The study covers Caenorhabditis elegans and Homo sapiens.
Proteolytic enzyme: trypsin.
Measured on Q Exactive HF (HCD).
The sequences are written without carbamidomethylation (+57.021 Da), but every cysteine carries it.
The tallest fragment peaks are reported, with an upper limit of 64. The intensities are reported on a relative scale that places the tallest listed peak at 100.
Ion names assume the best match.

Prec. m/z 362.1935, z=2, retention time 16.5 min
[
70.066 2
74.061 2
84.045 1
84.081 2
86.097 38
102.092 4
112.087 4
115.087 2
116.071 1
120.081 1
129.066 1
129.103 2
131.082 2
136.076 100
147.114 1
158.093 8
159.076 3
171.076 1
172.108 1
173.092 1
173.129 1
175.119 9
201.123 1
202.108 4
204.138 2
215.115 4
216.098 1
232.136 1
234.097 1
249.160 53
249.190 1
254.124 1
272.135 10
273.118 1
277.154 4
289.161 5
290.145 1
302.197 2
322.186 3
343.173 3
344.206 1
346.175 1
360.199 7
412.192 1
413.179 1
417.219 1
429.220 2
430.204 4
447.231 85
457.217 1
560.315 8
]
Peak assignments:
- 175.119: y1 +R
- 289.161: y3 +GG
- 360.199: y4 +A
- 447.231: y5 +S
- 560.315: y6 +I
- 277.154: b2 +YI
- 158.093: y1-NH3
- 215.115: y2-NH3
- 272.135: y3-NH3
- 343.173: y4-NH3
- 429.220: y5-H2O
- 430.204: y5-NH3
- 346.175: b3-H2O
- 249.160: a2
- 129.066: internal AG
- 131.082: internal SA-CO
- 159.076: internal SA
- 173.129: internal IS-CO
- 201.123: internal IS
- 216.098: internal SAG
- 273.118: internal SAGG
- 86.097: immonium L/I
- 112.087: immonium R-NH3
- 136.076: immonium Y
Match: YISAGGR [0.99]
Monoisotopic mass: 722.3711 Da; Precursor error: +1.8 ppm; Bond coverage: 5 of 6; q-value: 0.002; Species: Caenorhabditis elegans; Measured neutral mass: 722.372 Da; Order not fixed by the main ion series: none